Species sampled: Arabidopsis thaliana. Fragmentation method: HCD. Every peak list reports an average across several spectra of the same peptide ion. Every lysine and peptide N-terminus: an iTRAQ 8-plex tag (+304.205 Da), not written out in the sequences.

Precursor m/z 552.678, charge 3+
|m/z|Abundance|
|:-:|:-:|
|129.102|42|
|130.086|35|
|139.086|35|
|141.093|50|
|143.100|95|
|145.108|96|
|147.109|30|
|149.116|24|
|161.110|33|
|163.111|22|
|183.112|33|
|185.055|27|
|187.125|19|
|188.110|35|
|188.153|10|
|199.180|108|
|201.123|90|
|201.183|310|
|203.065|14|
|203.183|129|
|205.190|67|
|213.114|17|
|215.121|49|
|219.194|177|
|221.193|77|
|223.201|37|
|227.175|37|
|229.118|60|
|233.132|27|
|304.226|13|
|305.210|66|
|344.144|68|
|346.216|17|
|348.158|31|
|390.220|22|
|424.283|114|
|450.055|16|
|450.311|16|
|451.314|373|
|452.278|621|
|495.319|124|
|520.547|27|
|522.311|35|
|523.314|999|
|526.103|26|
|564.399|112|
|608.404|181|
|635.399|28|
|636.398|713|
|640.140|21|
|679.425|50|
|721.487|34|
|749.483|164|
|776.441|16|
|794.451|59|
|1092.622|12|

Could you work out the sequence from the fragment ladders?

Precursor m/z 552.678 at 3+ works out to 1655.012 Da neutral mass.

In the y series, reading runs from the C-terminus and begins at water plus a proton (19.018):
y1 451.314: +432.296 = K(+304.21)
y2 564.399: +113.085 = L/I
y3 679.425: +115.026 = D
y4 794.451: +115.026 = D
Step from the final y ion to the whole peptide (MH+): 861.57 = a gap, left open

b ladder, read from the N-terminal end, beginning with a proton (1.007):
b1 452.278: +451.271 = F with the terminal +304.21
b2 523.314: +71.036 = A
b3 636.398: +113.084 = L/I
b4 749.483: +113.085 = L/I
b? 1092.622: +343.139 = a gap, left open
What remains between the final b ion and the whole peptide (MH+, less water)? 545.39 = possibly K(+304.21) + L/I

b 749.483 plus y 794.451 differs from the neutral mass plus two protons by 113.09 = L/I

Spectrum assigned to FALLLDDLK (calc. 1655.012 Da). The ladders do not distinguish L from I.

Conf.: high
Assigned peaks: {"internal LL-CO": 199.180, "internal LD-CO": 201.123, "internal LL": 227.175, "internal LD": 229.118, "intact tag": 305.210, "internal LDD": 344.144, "a_1": 424.283, "y_1": 451.314, "b_1": 452.278, "a_2": 495.319, "b_2": 523.314, "y_2": 564.399, "a_3": 608.404, "b_3": 636.398, "y_3": 679.425, "a_4": 721.487, "b_4": 749.483, "y_4-H2O": 776.441, "y_4": 794.451, "b_7": 1092.622}